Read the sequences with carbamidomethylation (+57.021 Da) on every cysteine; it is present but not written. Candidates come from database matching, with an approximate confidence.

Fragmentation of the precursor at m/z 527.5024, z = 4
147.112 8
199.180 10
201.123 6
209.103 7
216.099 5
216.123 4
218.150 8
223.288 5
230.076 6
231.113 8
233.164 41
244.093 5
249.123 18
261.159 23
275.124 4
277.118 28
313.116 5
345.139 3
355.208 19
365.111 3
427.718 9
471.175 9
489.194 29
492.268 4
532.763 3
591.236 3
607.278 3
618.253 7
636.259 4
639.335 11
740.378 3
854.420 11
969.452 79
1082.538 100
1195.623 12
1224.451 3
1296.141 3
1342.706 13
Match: SGTNEFEFILDNTFHHAK (confidence 0.99)
Theoretical neutral mass: 2105.9807 Da
Mass error: -0.1 ppm
Intensity explained: 88%
Bond coverage: 12 of 17
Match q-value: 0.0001
Protein: Biotin carboxyl carrier protein of putative acetyl-CoA/ propionyl-CoA carboxylase (accA, A0A060HPY2)
Organism: Nitrososphaera viennensis
Observed mass: 2105.980 Da
Residues the ladder does not order: S1-E5, E7-F8
Matched peaks:
y9	1082.538
y8	969.452
int(FI-CO)	233.164
b5	489.194
int(EF)	277.118
int(FI)	261.159
y3	355.208
int(TF)	249.123
y10	1195.623
y5	639.335
y7	854.420
y7 2+	427.718
y2	218.150
y1	147.112
int(TF-H2O)	231.113
int(HA)	209.103
b6-H2O	618.253
y2-NH3	201.123
int(DN)	230.076
int(NE)	244.093
int(TN)	216.099
y4	492.268
b6	636.259
int(HH)	275.124
y6	740.378
int(TNE)	345.139
y9-H2O 2+	532.763

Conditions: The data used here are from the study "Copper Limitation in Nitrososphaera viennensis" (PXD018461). Source organism: Nitrososphaera viennensis EN76. Sample conditions: strain: EN76; material: cells; treatment: copper limitation (TETA chelator); time: 13 days; extract: TRIzol protein extract. Digestion was done with trypsin. The measurements were made on Q Exactive Plus. Multiply charged fragments may be listed at their singly charged m/z, since the data were charge-deconvoluted.